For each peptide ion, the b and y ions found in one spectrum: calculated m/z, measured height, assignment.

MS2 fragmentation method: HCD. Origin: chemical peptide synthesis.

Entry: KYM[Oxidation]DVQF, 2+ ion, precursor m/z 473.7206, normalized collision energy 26
166.086;95 y1
277.618;3 b4++
292.166;2 b2
294.145;9 y2
327.152;8 b5++
391.181;2 b6++
439.201;14 b3
554.228;41 b4
653.296;100 b5
781.355;57 b6

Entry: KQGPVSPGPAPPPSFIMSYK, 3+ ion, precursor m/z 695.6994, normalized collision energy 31
147.113;8 y1
310.176;2 y2
314.182;2 b3
376.208;5 b8++
397.208;7 y3
424.735;6 b9++
460.253;7 b10++
486.747;17 y8++
508.780;5 b11++
510.303;9 b5
528.249;8 y4
535.273;78 y9++
583.799;100 y10++
597.336;20 b6
641.333;5 y5
694.388;7 b7
751.410;51 b8
788.401;5 y6
848.462;2 b9
875.433;7 y7
919.500;78 b10
972.486;47 y8
1069.539;64 y9
1166.591;71 y10
1237.629;4 y11

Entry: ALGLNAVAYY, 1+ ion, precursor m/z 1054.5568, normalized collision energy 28
185.128;3 b2
242.150;24 b3
345.145;11 y2
355.234;18 b4
416.182;5 y3
469.277;42 b5
515.250;4 y4
540.314;100 b6
586.287;2 y5
639.382;78 b7
700.330;4 y6
710.420;53 b8
813.414;1 y7
870.436;1 y8
873.483;23 b9

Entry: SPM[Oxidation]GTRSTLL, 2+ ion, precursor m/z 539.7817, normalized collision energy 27
132.102;16 y1
185.092;13 b2
245.186;13 y2
323.652;1 b6++
332.127;5 b3
367.169;2 b7++
389.149;2 b4
417.692;27 b8++
447.739;11 y8++
474.234;38 b9++
496.266;100 y9++
589.367;6 y5
646.298;4 b6
690.414;7 y6
733.330;3 b7
747.436;59 y7
834.377;30 b8
894.471;44 y8
947.461;21 b9
991.524;1 y9

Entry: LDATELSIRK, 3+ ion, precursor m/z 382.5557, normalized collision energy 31
147.113;52 y1
229.118;23 b2
252.169;7 y4++
303.214;12 y2
308.711;10 y5++
373.232;10 y6++
416.298;18 y3
423.756;47 y7++
459.274;19 y8++
503.330;100 y4
516.788;33 y9++
616.414;88 y5
745.457;61 y6
846.504;37 y7

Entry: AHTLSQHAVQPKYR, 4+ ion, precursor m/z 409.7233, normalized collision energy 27
175.119;6 y1
209.103;82 b2
282.169;17 y4++
310.151;9 b3
333.523;32 y8+++
338.182;31 y2
346.198;4 y5++
388.196;19 b7++
395.732;11 y6++
405.219;100 y10+++
423.235;5 b4
423.714;10 b8++
431.251;41 y7++
442.914;14 y11+++
466.277;9 y3
473.249;8 b9++
476.597;46 y12+++
499.780;69 y8++
510.267;6 b5
522.283;9 y13+++
537.278;5 b10++
563.330;71 y4
563.809;4 y9++
607.325;68 y10++
638.326;9 b6
663.867;7 y11++
691.389;17 y5
790.457;16 y6
861.494;13 y7
998.553;2 y8

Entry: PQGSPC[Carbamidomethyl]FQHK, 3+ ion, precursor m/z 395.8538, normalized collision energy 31
147.113;42 y1
226.119;36 b2
283.140;12 b3
284.172;55 y2
360.168;3 y5++
370.172;100 b4
408.695;63 y6++
412.230;10 y3
452.211;7 y7++
467.225;20 b5
480.721;3 y8++
559.299;49 y4
627.255;8 b6
719.329;31 y5
816.382;39 y6
903.414;5 y7
960.436;3 y8

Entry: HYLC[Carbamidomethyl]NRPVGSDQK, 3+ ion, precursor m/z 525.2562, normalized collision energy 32
147.113;20 y1
275.171;28 y2
301.130;56 b2
414.214;6 b3
422.698;9 b6++
520.758;7 b8++
534.252;6 y5
549.269;7 b9++
574.244;3 b4
580.777;7 y10++
592.785;8 b10++
633.320;1 y6
637.320;35 y11++
650.299;100 b11++
688.287;1 b5
714.328;10 b12++
718.851;39 y12++
730.373;7 y7
844.388;5 b6
1160.548;1 y10
1299.590;1 b11

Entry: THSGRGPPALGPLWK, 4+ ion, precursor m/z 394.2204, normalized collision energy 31
147.113;12 y1
239.114;32 b2
272.168;36 y4++
298.649;14 b6++
300.679;7 y5++
326.146;4 b3
333.192;39 y2
347.175;67 b7++
395.701;33 b8++
431.220;100 b9++
446.276;19 y3
487.762;4 b10++
516.273;8 b11++
543.329;26 y4
600.350;34 y5
713.434;5 y6
861.433;8 b9

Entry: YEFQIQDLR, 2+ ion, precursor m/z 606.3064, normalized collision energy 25
175.119;5 y1
288.203;29 y2
293.113;71 b2
386.719;2 y6++
403.230;11 y3
440.182;10 b3
460.253;31 y7++
524.775;2 y8++
531.289;40 y4
568.240;12 b4
644.373;47 y5
681.324;7 b5
772.431;35 y6
809.383;1 b6
919.500;100 y7
924.410;4 b7
1048.542;13 y8

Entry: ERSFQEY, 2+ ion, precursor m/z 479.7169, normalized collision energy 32
182.081;100 y1
286.151;8 b2
311.124;2 y2
324.659;1 b5++
373.183;10 b3
389.180;2 b6++
520.251;37 b4
648.310;76 b5
777.353;50 b6